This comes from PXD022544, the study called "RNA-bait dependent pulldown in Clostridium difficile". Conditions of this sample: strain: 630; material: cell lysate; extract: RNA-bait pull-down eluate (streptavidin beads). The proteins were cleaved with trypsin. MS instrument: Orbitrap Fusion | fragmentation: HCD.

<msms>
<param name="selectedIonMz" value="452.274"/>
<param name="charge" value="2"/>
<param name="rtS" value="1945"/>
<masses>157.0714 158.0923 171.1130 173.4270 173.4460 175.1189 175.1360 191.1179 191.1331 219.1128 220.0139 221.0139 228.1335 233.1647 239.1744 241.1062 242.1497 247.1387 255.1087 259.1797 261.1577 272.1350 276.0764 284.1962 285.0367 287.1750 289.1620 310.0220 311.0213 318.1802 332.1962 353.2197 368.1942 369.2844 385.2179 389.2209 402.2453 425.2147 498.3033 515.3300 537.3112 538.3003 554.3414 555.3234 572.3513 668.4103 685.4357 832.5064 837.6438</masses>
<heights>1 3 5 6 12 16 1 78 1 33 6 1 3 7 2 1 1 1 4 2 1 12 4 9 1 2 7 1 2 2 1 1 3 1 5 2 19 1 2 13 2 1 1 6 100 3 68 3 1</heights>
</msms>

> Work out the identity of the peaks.
158.09 -> y1-NH3, 171.11 -> LG internal, 175.12 -> y1, 191.12 -> a2, 219.11 -> b2, 228.13 -> LN internal, 233.16 -> FL-CO internal, 261.16 -> FL internal, 272.14 -> y2-NH3, 284.20 -> LGL internal, 289.16 -> y2, 318.18 -> FLG internal, 332.20 -> b3, 385.22 -> y3-NH3, 389.22 -> b4, 402.25 -> y3, 498.30 -> y4-NH3, 515.33 -> y4, 555.32 -> y5-NH3, 572.35 -> y5, 668.41 -> y6-NH3, 685.44 -> y6, 832.51 -> y7

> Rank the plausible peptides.
AFLGLLNR (prob. 0.99)

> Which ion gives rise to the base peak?
mz=572.3513; ion=y5; description=the last 5 residues (GLLNR), charge 1+

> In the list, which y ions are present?
y1, y2, y3, y4, y5, y6 and y7.